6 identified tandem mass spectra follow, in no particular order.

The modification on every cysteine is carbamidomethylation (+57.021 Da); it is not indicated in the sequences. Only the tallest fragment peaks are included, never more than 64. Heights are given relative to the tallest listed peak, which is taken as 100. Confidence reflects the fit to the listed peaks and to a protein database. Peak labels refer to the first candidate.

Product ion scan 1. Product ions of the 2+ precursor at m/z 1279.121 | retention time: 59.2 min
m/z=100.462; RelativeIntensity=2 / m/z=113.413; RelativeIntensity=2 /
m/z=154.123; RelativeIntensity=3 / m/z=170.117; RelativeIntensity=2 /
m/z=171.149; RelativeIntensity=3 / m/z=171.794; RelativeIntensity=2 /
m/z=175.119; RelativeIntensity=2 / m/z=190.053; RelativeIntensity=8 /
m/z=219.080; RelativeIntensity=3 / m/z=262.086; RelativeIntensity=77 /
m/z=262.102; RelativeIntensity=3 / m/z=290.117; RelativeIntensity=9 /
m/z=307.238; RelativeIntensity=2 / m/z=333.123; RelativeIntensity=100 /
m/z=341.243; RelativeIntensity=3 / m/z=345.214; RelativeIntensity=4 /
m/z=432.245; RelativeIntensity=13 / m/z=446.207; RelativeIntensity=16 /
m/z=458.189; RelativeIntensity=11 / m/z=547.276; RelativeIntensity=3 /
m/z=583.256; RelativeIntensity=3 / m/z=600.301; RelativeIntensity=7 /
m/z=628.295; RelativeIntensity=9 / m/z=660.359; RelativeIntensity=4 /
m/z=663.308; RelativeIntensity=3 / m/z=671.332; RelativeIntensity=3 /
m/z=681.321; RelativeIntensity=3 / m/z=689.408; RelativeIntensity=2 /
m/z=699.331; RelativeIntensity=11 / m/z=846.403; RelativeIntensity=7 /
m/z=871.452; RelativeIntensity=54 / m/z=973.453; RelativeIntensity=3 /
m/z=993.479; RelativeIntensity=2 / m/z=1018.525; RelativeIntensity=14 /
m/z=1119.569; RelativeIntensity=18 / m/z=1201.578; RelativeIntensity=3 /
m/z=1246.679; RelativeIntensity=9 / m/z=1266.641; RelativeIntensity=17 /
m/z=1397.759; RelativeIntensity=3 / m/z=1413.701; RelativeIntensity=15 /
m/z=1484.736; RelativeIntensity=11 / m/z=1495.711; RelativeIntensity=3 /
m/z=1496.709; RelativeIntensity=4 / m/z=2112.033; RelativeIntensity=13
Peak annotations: y3 +PTK (345.214); y4 +S (432.245); y5 +D (547.276); y6 +I (660.359); y8 +PN (871.452); y9 +F (1018.525); y10 +T (1119.569); y11 +F (1266.641); y12 +F (1413.701); y13 +A (1484.736); y20 (2112.033); b2 +[Carbamyl]-AM[Oxidation] (262.086); b3 +A (333.123); b4 +L (446.207); M[Oxidation]A internal (219.080); PSSGE internal (458.189)
Leading candidate: [Carbamyl]-AM[Oxidation]ALPSSGEGLAFFTFPNIDSPTK
Reliability: 0.90
Formula: C115H173N27O37S
Protein: Heme oxygenase 1 (Hmox1, P14901)
Neutral mass: 2556.227 Da
Order not fixed by the main ion series: A1-M2, P5-L11, P17-N18, P22-K24

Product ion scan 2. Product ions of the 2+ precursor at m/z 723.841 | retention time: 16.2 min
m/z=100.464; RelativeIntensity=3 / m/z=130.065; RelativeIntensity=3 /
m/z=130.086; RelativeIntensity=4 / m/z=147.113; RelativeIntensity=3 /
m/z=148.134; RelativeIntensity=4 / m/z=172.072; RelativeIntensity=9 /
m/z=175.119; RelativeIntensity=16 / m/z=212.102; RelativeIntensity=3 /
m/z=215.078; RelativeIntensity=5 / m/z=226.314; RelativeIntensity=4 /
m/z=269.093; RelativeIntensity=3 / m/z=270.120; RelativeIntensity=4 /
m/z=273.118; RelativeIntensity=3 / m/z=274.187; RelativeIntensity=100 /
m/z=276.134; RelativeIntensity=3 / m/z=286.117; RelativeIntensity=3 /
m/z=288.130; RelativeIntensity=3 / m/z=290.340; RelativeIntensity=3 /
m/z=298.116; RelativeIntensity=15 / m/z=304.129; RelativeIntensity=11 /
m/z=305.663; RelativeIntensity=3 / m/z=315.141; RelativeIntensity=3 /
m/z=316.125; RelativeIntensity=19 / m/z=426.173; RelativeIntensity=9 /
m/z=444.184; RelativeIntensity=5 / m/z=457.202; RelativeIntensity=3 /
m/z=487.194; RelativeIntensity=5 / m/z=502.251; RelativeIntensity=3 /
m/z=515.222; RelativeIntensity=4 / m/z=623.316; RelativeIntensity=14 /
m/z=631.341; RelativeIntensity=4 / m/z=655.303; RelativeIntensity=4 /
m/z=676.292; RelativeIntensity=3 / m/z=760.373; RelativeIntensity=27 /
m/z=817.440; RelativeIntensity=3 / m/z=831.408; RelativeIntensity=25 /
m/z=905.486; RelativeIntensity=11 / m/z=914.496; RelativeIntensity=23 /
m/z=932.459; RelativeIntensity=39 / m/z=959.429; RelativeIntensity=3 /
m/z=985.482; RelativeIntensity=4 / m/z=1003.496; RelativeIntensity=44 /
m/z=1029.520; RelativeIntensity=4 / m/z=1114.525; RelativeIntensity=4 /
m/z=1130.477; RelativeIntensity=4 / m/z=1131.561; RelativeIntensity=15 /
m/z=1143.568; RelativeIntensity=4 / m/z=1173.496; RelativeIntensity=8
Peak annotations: y1 +R (175.119); y2 +V (274.187); y5 +SFD (623.316); y6 +H (760.373); y7 +A (831.408); y8 +T (932.459); y9 +A (1003.496); y9++ (502.251); y10 +Q (1131.561); b2 +[Carbamyl]-GN (215.078); b3 +T (316.125); b4 +Q (444.184); b5 +A (515.222); b11 (1173.496); y9-H2O (985.482); y10-NH3 (1114.525); b3-H2O (298.116); b4-H2O (426.173); a3 (288.130); HSFD internal (487.194)
Leading candidate: [Carbamyl]-GNTQATAHSFDVR
Reliability: 0.85
Also possible: something else 0.15
Formula: C59H91N21O22
Protein: Protein odr-4 homolog (Odr4, Q4PJX1)
Neutral mass: 1445.667 Da
Order not fixed by the main ion series: G1-N2, S9-D11

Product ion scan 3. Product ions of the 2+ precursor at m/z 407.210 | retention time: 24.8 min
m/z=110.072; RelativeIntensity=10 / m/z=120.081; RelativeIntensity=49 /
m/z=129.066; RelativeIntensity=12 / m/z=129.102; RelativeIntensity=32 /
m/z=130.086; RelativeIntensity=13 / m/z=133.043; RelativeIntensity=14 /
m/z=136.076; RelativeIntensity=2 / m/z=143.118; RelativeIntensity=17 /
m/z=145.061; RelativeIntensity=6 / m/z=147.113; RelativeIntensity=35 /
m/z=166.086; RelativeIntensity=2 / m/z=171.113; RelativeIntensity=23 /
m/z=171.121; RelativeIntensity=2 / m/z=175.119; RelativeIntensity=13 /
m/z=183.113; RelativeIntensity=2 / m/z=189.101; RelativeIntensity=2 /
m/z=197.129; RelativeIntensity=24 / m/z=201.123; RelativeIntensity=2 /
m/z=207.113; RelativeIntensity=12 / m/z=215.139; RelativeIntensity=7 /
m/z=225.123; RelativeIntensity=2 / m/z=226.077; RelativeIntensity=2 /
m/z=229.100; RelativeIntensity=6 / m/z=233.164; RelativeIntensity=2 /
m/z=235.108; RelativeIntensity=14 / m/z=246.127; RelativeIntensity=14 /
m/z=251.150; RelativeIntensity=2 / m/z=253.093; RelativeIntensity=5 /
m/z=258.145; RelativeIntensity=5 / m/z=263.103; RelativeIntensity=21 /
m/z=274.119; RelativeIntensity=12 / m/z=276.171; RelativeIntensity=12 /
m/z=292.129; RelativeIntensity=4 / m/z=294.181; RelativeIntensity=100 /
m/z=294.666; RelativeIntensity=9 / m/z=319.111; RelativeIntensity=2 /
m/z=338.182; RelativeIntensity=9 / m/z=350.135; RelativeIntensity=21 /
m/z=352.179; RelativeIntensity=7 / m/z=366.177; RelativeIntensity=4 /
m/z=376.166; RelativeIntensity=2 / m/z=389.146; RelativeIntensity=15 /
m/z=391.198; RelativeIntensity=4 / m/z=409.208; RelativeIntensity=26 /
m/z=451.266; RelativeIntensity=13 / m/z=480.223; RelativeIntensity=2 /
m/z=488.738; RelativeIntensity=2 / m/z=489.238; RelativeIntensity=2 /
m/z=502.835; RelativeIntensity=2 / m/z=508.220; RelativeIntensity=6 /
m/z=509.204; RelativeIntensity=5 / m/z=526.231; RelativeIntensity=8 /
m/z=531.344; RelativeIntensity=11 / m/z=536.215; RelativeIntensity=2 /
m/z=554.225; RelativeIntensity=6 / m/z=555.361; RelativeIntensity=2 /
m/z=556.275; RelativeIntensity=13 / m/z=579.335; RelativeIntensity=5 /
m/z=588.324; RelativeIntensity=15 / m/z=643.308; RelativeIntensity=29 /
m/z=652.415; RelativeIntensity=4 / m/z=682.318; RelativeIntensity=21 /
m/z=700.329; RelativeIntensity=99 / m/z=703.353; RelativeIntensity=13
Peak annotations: y1 +K (147.113); y2 +F (294.181); y3 +D (409.208); y4 +F (556.275); y5 +S (643.308); y6 +G (700.329); b2 +LG (171.113); b3 +S (258.145); y1-H2O (129.102); y1-NH3 (130.086); y2-H2O (276.171); y3-H2O (391.198); y6-H2O (682.318); a2 (143.118); GS internal (145.061); SF-CO internal (207.113); SF internal (235.108); FD internal (263.103); GSF-H2O internal (274.119); GSF internal (292.129); SFD internal (350.135); immonium F (120.081)
Leading candidate: LGSFDFK
Reliability: 0.99
Formula: C39H56N8O11
Protein: Delta(14)-sterol reductase TM7SF2 (Tm7sf2, Q71KT5)
Neutral mass: 812.405 Da
Order not fixed by the main ion series: none

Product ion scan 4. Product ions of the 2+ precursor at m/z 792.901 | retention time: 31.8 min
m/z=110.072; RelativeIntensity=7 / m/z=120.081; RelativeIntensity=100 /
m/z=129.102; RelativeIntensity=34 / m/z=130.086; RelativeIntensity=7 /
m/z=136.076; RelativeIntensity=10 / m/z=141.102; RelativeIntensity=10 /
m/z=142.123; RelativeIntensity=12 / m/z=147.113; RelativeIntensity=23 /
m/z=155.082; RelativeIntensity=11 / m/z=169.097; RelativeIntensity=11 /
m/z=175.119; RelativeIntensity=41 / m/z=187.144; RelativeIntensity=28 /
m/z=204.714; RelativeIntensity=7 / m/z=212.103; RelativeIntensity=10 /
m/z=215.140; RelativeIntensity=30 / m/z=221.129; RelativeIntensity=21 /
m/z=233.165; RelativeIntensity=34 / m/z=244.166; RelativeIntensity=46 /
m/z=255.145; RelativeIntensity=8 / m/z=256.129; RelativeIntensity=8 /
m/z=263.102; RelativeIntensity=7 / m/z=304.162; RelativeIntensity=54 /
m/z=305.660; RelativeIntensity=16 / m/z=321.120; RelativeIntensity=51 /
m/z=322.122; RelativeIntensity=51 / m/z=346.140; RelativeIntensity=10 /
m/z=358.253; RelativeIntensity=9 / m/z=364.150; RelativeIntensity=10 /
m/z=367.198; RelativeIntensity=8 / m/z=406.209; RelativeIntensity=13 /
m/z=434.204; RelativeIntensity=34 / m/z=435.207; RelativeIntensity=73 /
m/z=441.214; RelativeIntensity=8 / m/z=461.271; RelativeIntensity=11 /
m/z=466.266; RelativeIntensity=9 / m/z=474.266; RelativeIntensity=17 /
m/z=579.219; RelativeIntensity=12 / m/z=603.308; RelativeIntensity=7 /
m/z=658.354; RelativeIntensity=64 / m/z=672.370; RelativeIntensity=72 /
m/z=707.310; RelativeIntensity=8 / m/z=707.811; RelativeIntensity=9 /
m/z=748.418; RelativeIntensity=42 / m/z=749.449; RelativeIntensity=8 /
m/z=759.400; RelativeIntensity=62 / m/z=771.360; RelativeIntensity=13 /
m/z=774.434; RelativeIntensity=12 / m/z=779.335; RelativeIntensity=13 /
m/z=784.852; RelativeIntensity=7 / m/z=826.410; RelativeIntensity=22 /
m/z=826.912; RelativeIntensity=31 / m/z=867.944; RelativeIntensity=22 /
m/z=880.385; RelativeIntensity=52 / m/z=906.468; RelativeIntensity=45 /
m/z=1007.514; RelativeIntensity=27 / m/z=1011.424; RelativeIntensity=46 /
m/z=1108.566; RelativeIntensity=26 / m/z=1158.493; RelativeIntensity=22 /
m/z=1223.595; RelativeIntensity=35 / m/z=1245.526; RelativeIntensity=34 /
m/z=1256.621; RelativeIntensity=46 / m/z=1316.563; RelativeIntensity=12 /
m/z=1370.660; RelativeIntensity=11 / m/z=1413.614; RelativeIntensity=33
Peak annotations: y1 +K (147.113); y4 +TGK[Formyl] (461.271); y6 +PN (672.370); y7 +S (759.400); y8 +F (906.468); y9 +T (1007.514); y10 +T (1108.566); y11 +D (1223.595); y12 +F (1370.660); b2 +LT (215.140); y1-H2O (129.102); y1-NH3 (130.086); a2 (187.144); TFD-H2O internal (346.140); TFD internal (364.150); immonium F (120.081)
Leading candidate: LTFDTTFSPNTGK[Formyl]K
Reliability: 0.85
Also possible: LTFDTTFSPNT[Formyl]GKK 0.05
The site of the modification is ambiguous.
Formula: C71H109N17O24
Protein: Non-selective voltage-gated ion channel VDAC2 (Vdac2, Q60930)
Neutral mass: 1583.787 Da
Order not fixed by the main ion series: L1-T2, P9-N10, T11-K13

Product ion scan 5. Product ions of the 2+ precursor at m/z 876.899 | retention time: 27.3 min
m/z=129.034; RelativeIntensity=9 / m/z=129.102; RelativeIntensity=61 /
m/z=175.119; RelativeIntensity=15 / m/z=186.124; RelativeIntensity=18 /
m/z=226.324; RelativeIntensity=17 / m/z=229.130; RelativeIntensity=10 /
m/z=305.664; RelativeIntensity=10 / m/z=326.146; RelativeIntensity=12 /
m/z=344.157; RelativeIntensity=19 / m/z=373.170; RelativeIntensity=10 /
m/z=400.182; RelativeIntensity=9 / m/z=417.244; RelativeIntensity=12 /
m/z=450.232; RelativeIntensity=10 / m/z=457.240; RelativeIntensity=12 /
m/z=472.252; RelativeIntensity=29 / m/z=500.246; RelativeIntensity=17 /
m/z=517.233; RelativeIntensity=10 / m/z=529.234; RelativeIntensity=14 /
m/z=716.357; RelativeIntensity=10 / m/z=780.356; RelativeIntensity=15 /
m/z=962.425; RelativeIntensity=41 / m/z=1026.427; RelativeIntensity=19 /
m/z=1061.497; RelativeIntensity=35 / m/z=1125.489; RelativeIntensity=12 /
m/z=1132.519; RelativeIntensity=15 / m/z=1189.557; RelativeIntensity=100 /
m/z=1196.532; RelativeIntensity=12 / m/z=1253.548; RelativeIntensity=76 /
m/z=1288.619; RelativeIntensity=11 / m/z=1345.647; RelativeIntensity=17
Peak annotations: y1 +R (175.119); y3 +LE (417.244); y6 +SM[Oxidation]E (780.356); y8 +MD (1026.427); y9 +V (1125.489); y10 +A (1196.532); y11 +G (1253.548); b2 +[Carbamyl]-GK (229.130); b3 +D (344.157); b5 +GV (500.246); y6-CH4SO (716.357); y8-CH4SO (962.425); y9-CH4SO (1061.497); y11-CH4SO (1189.557); y12-CH4SO (1288.619); y13-CH4SO (1345.647); b3-H2O (326.146); a5 (472.252)
Leading candidate: [Carbamyl]-GKDGVGAVMDSM[Oxidation]ELER
Reliability: 0.85
Also possible: something else 0.15
Formula: C69H117N21O28S2
Protein: Elongation factor G, mitochondrial (Gfm1, Q8K0D5)
Neutral mass: 1751.783 Da
Order not fixed by the main ion series: G1-K2, G4-V5, M9-D10, S11-E13, L14-E15

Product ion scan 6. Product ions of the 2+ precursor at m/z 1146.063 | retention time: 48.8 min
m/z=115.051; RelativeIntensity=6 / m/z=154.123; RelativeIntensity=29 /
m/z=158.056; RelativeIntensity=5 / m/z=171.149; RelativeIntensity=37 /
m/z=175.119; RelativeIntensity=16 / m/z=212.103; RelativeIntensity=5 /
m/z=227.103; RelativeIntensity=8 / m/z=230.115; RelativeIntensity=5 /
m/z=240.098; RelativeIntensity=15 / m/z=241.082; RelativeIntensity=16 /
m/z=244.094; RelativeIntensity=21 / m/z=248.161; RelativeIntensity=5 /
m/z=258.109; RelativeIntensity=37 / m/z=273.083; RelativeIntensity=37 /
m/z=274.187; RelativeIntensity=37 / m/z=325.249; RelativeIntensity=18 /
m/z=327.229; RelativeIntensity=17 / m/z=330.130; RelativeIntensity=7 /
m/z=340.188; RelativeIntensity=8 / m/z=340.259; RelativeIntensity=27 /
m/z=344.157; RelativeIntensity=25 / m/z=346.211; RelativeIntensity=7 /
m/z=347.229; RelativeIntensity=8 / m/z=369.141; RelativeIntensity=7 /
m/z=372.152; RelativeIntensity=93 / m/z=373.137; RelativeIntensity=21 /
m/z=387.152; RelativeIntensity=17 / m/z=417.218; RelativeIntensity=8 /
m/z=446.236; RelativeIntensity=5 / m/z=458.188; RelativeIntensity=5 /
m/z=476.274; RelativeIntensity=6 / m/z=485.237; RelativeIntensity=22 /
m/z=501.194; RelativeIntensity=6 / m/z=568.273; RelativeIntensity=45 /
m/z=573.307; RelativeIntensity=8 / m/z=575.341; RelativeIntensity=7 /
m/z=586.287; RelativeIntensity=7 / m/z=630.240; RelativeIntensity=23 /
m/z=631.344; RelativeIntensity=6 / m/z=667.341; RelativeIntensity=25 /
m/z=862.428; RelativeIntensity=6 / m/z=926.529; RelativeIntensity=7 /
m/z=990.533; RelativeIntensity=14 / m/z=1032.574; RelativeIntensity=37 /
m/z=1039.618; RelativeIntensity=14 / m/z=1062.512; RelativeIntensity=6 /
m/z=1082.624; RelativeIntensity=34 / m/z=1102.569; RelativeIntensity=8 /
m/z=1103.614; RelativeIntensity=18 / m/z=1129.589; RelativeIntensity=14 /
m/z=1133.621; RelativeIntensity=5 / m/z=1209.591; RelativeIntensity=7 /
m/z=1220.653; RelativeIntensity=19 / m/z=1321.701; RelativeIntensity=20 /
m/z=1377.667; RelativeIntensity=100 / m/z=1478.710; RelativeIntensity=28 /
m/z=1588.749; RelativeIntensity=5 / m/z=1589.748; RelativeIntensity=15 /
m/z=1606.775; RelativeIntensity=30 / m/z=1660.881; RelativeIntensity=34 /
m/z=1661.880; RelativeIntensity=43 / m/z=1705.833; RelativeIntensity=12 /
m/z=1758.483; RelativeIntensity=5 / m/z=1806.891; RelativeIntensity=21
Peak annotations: y1 +R (175.119); y2 +V (274.187); y4 +GD (446.236); y8 (862.428); y10 +AE (1062.512); y13 +PAF (1377.667); y14 +T (1478.710); y15 +Q (1606.775); y16 +V (1705.833); y17 +T (1806.891); b1 +[Carbamyl]-N (158.056); b2 +D (273.083); b3 +V (372.152); b4 +I (485.237); b5 +T (586.287); y15-NH3 (1589.748); b5-H2O (568.273); b6-H2O (667.341); a3 (344.157); QT-H2O internal (212.103); QT internal (230.115)
Leading candidate: [Carbamyl]-NDVITVQTPAFAESVTEGDVR
Reliability: 0.90
Formula: C97H155N27O37
Protein: Dihydrolipoyllysine-residue succinyltransferase component of 2-oxoglutarate dehydrogenase complex, mitochondrial (Dlst, Q9D2G2)
Neutral mass: 2290.111 Da
Order not fixed by the main ion series: P9-F11, A12-E13, S14-E17, G18-D19

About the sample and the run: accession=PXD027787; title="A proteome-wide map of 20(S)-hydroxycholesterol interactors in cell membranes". Sample from Mus musculus. The sample: strain: NIH3T3; material: cell lysate; extract: biotinylated 20(S)-hydroxycholesterol probe pulldown. The peptides come from proteins digested with trypsin. Precursor fragmentation: HCD.